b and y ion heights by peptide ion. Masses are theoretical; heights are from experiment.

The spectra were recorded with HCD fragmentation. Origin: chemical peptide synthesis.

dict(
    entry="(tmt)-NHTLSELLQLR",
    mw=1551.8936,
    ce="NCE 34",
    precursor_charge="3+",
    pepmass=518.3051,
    peaks=[(175.119,12.0,"y1"),(241.140,32.0,"b2²⁺"),(288.203,9.0,"y2"),(291.664,69.0,"b3²⁺"),(344.213,12.0,"b1"),(348.206,17.0,"b4²⁺"),(391.722,14.0,"b5²⁺"),(416.262,21.0,"y3"),(456.243,25.0,"b6²⁺"),(481.272,39.0,"b2"),(512.785,8.0,"b7²⁺"),(529.346,39.0,"y4"),(582.320,17.0,"b3"),(642.430,36.0,"y5"),(695.404,4.0,"b4"),(771.472,26.0,"y6"),(858.504,100.0,"y7"),(911.478,5.0,"b6"),(971.588,26.0,"y8"),(1072.636,3.0,"y9")]
)

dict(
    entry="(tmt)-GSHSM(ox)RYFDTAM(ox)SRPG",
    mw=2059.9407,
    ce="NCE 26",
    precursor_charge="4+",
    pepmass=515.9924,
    peaks=[(173.092,7.0,"y2"),(256.145,7.0,"b3²⁺"),(282.134,6.0,"y5²⁺"),(317.652,5.0,"y6²⁺"),(355.510,2.0,"b7³⁺"),(368.176,3.0,"y7²⁺"),(404.532,2.0,"b8³⁺"),(416.225,18.0,"y4"),(442.875,27.0,"b9³⁺"),(476.557,16.0,"b10³⁺"),(500.236,100.0,"b11³⁺"),(549.248,7.0,"b12³⁺"),(563.261,31.0,"y5"),(630.293,5.0,"b14³⁺"),(634.298,9.0,"y6"),(663.809,13.0,"b9²⁺"),(714.332,18.0,"b10²⁺"),(732.324,2.0,"y12²⁺"),(735.345,7.0,"y7"),(749.851,13.0,"b11²⁺"),(775.840,8.0,"y13²⁺")]
)

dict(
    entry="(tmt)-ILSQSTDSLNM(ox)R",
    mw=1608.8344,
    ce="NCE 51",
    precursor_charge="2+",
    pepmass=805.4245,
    peaks=[(175.119,56.0,"y1"),(343.254,100.0,"b1"),(456.338,50.0,"b2"),(543.370,30.0,"b3"),(671.429,14.0,"b4"),(758.461,6.0,"b5"),(859.509,1.0,"b6"),(974.536,9.0,"b7"),(1061.568,2.0,"b8")]
)

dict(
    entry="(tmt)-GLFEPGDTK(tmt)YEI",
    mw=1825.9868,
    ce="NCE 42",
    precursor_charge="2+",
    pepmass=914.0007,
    peaks=[(287.192,86.0,"b1"),(400.276,100.0,"b2"),(547.344,66.0,"b3"),(676.387,65.0,"b4"),(702.400,5.0,"b9²⁺"),(773.440,4.0,"b5"),(781.466,10.0,"y4"),(783.932,2.0,"b10²⁺"),(830.461,3.0,"b6"),(848.453,4.0,"b11²⁺"),(882.513,19.0,"y5"),(945.488,21.0,"b7"),(997.540,3.0,"y6"),(1046.536,3.0,"b8"),(1054.562,3.0,"y7"),(1151.615,22.0,"y8"),(1280.657,2.0,"y9"),(1427.726,1.0,"y10")]
)

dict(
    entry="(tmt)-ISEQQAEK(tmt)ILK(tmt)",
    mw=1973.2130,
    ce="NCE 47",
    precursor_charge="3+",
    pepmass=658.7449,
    peaks=[(343.254,77.0,"b1"),(376.276,100.0,"y1"),(430.286,42.0,"b2"),(480.355,14.0,"y4²⁺"),(489.360,64.0,"y2"),(544.876,3.0,"y5²⁺"),(559.329,52.0,"b3"),(580.394,6.0,"y6²⁺"),(602.444,32.0,"y3"),(644.424,3.0,"y7²⁺"),(686.895,16.0,"b8²⁺"),(687.387,54.0,"b4"),(743.438,5.0,"b9²⁺"),(815.446,30.0,"b5"),(886.483,18.0,"b6"),(959.702,4.0,"y4"),(1015.526,22.0,"b7"),(1088.744,3.0,"y5")]
)

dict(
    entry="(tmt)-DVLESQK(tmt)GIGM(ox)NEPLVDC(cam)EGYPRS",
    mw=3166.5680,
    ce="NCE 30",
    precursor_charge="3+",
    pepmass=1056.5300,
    peaks=[(345.197,50.0,"b1"),(359.204,33.3,"y3"),(444.266,33.3,"b2"),(557.350,16.7,"b3"),(579.289,50.0,"y5"),(629.874,33.3,"b7²⁺"),(646.801,16.7,"y11²⁺"),(658.385,50.0,"b8²⁺"),(686.392,33.3,"b4"),(714.927,66.7,"b9²⁺"),(868.362,100.0,"y7"),(938.498,83.3,"b13²⁺"),(983.389,33.3,"y8"),(1093.101,16.7,"b16²⁺"),(1150.614,33.3,"b17²⁺"),(1292.594,66.7,"y11")]
)

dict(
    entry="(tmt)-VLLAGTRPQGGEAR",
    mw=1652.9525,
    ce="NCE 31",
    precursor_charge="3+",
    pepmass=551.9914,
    peaks=[(175.119,11.0,"y1"),(246.156,59.0,"y2"),(329.239,9.0,"b1"),(357.680,8.0,"y7²⁺"),(442.323,6.0,"b2"),(470.811,18.0,"b7²⁺"),(489.242,4.0,"y5"),(514.765,2.0,"y10²⁺"),(550.284,5.0,"y11²⁺"),(555.407,6.0,"b3"),(583.366,2.0,"b9²⁺"),(606.826,6.0,"y12²⁺"),(617.300,2.0,"y6"),(626.444,6.0,"b4"),(640.388,4.0,"b11²⁺"),(663.368,18.0,"y13²⁺"),(704.909,100.0,"b12²⁺"),(714.353,23.0,"y7"),(740.428,15.0,"b13²⁺"),(784.513,2.0,"b6")]
)

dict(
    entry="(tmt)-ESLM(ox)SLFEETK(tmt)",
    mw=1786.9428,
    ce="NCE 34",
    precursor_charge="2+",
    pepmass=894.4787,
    peaks=[(359.213,100.0,"b1"),(376.276,74.0,"y1"),(446.245,66.0,"b2"),(477.323,90.0,"y2"),(559.329,66.0,"b3"),(606.366,57.0,"y3"),(706.364,21.0,"b4"),(735.409,42.0,"y4"),(793.396,16.0,"b5"),(882.477,67.0,"y5"),(906.480,19.0,"b6"),(995.561,25.0,"y6"),(1053.549,8.0,"b7"),(1082.593,33.0,"y7"),(1182.591,8.0,"b8"),(1229.629,6.0,"y8"),(1311.634,6.0,"b9"),(1342.713,2.0,"y9"),(1412.682,2.0,"b10"),(1429.745,6.0,"y10")]
)

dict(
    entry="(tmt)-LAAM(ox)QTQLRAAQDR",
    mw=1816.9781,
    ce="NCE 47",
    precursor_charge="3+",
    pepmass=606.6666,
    peaks=[(175.119,100.0,"y1"),(290.146,7.0,"y2"),(343.254,32.0,"b1"),(358.694,2.0,"y6²⁺"),(414.291,47.0,"b2"),(415.236,2.0,"y7²⁺"),(418.204,6.0,"y3"),(479.265,12.0,"y8²⁺"),(485.328,53.0,"b3"),(489.242,13.0,"y4"),(529.789,2.0,"y9²⁺"),(560.279,24.0,"y5"),(593.818,4.0,"y10²⁺"),(632.364,3.0,"b4")]
)

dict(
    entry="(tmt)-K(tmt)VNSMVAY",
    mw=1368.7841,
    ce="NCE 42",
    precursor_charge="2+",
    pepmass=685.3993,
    peaks=[(182.081,18.0,"y1"),(253.118,7.0,"y2"),(444.289,100.0,"b4²⁺"),(509.810,38.0,"b5²⁺"),(559.344,6.0,"b6²⁺"),(587.428,9.0,"b1"),(594.862,1.0,"b7²⁺"),(686.497,2.0,"b2"),(800.539,5.0,"b3"),(887.571,8.0,"b4"),(1018.612,3.0,"b5")]
)